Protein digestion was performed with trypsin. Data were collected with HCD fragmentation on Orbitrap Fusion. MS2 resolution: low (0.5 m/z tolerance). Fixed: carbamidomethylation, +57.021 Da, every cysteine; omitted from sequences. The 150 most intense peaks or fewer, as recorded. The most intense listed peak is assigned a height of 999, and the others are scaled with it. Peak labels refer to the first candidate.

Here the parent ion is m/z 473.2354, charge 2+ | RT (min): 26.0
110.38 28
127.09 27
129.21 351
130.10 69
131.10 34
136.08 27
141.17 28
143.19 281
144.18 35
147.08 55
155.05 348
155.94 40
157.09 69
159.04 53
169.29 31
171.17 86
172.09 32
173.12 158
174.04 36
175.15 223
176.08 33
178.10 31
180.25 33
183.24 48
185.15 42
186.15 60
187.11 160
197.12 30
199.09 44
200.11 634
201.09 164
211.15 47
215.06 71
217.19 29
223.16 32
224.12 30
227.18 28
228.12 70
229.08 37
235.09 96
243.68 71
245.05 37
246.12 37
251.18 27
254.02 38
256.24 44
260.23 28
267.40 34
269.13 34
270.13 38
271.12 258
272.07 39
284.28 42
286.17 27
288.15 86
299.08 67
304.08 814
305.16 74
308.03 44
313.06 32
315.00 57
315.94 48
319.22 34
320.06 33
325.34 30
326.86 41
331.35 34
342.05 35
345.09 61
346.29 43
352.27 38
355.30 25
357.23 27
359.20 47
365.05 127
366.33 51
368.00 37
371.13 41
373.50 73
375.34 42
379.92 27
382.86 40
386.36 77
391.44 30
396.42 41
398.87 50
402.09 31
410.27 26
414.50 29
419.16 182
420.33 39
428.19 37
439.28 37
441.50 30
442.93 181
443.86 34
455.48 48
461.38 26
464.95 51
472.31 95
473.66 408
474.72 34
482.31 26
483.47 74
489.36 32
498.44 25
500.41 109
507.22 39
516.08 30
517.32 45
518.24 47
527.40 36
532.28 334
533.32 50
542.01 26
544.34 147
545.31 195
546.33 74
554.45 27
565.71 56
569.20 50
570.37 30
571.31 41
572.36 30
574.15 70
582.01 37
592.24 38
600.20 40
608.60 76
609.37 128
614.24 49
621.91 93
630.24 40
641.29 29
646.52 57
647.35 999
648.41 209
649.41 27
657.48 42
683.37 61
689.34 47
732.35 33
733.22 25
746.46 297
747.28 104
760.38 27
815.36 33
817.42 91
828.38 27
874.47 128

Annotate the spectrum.
mz,ion
175.15,y1
304.08,y2
419.16,y3
532.28,y4
647.35,y5
746.46,y6
817.42,y7
874.47,y8
129.21,b2
200.11,b3
527.40,b6
420.33,y3 iso1
533.32,y4 iso1
648.41,y5 iso1
747.28,y6 iso1

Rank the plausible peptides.
- AGAVDLDER (0.99)

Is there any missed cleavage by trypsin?
None were missed.

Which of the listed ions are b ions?
b2, b3 and b6.

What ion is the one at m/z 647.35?
Peak m/z 647.35 -> y5: the last 5 residues (DLDER), charge 1+.